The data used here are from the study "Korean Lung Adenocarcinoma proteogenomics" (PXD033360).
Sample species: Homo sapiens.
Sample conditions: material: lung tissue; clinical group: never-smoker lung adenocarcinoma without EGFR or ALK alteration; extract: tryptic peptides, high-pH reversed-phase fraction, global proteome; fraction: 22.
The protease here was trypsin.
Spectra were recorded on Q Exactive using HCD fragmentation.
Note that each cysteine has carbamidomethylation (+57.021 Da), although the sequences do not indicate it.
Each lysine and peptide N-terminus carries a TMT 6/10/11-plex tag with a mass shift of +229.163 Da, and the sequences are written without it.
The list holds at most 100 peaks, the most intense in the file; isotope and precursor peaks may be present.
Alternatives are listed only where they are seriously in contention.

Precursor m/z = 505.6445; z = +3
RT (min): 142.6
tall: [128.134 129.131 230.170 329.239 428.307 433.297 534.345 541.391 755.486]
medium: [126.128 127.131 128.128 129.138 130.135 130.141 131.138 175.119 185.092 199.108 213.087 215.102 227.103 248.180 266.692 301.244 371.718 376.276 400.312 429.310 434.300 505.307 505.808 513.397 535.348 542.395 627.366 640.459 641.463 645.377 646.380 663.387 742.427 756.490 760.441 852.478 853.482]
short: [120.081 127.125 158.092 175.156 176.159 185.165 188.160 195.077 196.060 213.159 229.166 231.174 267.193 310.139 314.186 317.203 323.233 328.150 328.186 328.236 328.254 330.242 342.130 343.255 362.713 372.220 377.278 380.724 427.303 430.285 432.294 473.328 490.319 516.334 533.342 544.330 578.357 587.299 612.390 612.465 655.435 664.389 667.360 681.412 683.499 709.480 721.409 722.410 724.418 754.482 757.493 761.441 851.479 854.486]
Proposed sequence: VVIVDPETGK
P(correct): 99%
Calculated monoisotopic mass: 1513.9121 Da
Mass error: -0.3 ppm
Bonds covered: 9 of 9
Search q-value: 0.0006
Protein match: Plectin (PLEC, Q15149)
Species: Homo sapiens
Order not fixed by the main ion series: none
Peaks accounted for: tag reporter 126.13, tag reporter 127.13, tag reporter 127.13, tag reporter 128.13, tag reporter 128.13, tag reporter 129.13, tag reporter 129.14, tag reporter 130.14, tag reporter 130.14, tag reporter 131.14, DP-CO internal 185.09, VI-CO internal 185.17, PE-CO internal 199.11, DP internal 213.09, VI internal 213.16, VD internal 215.10, PE internal 227.10, cleaved tag 230.17, cleaved tag isotope 231.17, a1 301.24, PET-H2O internal 310.14, PET internal 328.15, IVD internal 328.19, b1 329.24, b1 isotope 330.24, DPE internal 342.13, y5-H2O 2+ 371.72, y5-H2O 2+ isotope 372.22, y1 376.28, y1 isotope 377.28, y5 2+ 380.72, a2 400.31, b2 428.31, b2 isotope 429.31, y2 433.30, y2 isotope 434.30, a3 513.40, y3-H2O 516.33, y3 534.35, y3 isotope 535.35, b3 541.39, b3 isotope 542.40, a4 612.47, b4 640.46, b4 isotope 641.46, y4-H2O 645.38, y4-H2O isotope 646.38, y4 663.39, y4 isotope 664.39, y5-H2O 742.43, b5 755.49, b5 isotope 756.49, b5 2nd isotope 757.49, y5 760.44, y5 isotope 761.44